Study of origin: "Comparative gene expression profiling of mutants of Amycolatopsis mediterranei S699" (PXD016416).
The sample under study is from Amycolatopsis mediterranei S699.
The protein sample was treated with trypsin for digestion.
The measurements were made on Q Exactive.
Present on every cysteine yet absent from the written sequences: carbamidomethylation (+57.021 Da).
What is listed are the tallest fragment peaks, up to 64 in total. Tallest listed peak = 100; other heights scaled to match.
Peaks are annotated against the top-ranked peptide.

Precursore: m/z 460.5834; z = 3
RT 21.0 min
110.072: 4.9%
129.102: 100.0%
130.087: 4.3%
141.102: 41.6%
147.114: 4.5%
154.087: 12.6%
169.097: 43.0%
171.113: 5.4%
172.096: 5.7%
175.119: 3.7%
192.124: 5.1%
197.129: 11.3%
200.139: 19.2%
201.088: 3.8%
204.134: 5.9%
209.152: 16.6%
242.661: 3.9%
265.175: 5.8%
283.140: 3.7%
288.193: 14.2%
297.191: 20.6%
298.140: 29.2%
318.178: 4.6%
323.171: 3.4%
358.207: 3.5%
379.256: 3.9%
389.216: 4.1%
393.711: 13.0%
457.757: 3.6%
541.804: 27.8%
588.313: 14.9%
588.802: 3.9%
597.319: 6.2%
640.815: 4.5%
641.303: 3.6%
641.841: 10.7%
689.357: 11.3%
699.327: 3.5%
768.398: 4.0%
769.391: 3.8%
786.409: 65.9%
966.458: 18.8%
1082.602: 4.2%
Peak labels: y1-H2O at 129.102; y1-NH3 at 130.087; a2 at 141.102; y1 at 147.114; b2 at 169.097; int AK at 200.139; int AE at 201.088; y2 at 204.134; int PAK at 297.191; b3 at 298.140; y3 at 318.178; y4 at 389.216; y8++ at 393.711; y9++ at 457.757; y11++ at 541.804; y6 at 588.313; b12++ at 588.802; y12-H2O++ at 597.319; y13++ at 641.841; y7 at 689.357; y8-H2O at 768.398; y8-NH3 at 769.391; y8 at 786.409; y11 at 1082.602
Rank 1: PAEPAKPTAQANGK (prob. 0.99)
PTMs: none
Theoretical neutral mass: 1378.7205 Da
Mass error: +5.7 ppm
Matched intensity: 77%
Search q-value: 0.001
From protein: Uncharacterized protein (RAM_00170, A0A9R0U4E8)
Protein's organism: Amycolatopsis mediterranei
Residues the ladder does not order: P4-A5, A9-Q10